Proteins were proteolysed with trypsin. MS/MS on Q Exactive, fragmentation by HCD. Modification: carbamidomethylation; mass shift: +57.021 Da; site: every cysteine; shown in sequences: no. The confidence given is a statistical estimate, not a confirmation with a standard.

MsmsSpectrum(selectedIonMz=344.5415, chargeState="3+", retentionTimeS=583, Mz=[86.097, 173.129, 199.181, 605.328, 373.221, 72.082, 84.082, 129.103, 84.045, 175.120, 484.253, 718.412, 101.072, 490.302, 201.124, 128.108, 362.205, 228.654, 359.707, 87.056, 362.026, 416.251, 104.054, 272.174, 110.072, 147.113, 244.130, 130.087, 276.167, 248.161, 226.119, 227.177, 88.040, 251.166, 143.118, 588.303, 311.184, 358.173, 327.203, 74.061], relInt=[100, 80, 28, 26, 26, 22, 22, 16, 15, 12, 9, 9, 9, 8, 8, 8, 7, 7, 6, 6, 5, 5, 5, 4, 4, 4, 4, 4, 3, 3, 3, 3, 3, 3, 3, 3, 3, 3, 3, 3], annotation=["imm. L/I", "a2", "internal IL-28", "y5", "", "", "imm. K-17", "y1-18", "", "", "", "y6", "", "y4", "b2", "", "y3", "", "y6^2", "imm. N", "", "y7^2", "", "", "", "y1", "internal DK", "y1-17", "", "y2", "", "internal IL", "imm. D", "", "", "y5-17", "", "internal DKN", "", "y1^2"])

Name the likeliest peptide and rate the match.
SILIDKNTK
Conf.: almost certain, 99%

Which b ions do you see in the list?
b2.